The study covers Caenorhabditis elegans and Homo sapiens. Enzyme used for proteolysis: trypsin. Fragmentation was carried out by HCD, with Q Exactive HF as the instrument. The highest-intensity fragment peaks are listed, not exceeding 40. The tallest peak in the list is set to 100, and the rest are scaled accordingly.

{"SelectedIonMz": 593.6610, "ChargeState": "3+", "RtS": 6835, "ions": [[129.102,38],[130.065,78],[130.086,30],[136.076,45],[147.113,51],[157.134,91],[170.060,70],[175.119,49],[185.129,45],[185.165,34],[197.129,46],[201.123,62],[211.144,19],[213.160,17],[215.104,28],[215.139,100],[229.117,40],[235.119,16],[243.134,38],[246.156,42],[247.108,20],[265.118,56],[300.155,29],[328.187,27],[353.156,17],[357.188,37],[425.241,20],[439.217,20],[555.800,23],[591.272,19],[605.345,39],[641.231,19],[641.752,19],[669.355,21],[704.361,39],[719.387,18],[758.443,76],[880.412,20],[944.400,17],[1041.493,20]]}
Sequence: ELVDLVTNHPSVQSLK (0.90)
Theoretical neutral mass: 1777.9574 Da
Mass error: +2.1 ppm
Intensity explained: 29%
Bonds covered: 5 of 15
Organism: Caenorhabditis elegans
Order not fixed by the main ion series: E1-L2, D4-V6, T7-H9, P10-L15
Peak annotations: 147.113 y1, 758.443 y7, 555.800 y10 2+, 719.387 y13 2+, 243.134 b2, 129.102 y1-H2O, 130.086 y1-NH3, 439.217 b4-H2O, 215.139 a2, 328.187 internal LVD, 353.156 internal TNH